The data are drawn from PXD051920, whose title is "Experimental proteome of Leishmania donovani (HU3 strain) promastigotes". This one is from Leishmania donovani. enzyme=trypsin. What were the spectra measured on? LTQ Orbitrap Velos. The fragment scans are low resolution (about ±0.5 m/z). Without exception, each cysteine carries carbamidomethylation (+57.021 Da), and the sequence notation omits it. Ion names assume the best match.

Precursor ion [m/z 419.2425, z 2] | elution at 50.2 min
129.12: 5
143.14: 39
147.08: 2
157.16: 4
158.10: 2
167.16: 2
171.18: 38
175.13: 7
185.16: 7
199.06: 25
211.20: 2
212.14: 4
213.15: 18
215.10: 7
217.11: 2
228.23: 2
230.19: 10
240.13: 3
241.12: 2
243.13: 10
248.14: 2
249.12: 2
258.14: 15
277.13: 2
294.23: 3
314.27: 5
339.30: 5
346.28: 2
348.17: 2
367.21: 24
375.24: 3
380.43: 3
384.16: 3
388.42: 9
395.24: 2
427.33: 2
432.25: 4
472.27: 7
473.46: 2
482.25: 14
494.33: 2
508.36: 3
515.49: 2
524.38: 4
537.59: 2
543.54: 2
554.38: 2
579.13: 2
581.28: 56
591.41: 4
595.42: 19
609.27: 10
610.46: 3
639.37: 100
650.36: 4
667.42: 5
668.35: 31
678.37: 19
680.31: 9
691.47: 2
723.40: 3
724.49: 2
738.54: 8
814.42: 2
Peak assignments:
y2 248.14
y4 524.38
y5 639.37
y6 738.54
b2 199.06
b3 314.27
b4 427.33
b6 691.47
y1-H2O 129.12
y2-H2O 230.19
a2 171.18
Likeliest peptide: VVDIYTK
Chance of being right: 0.99
Modifications: none
Precursor mass error: +7.2 ppm
Backbone bonds with an ion: 6 of 6
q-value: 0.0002
Order taken from the database: none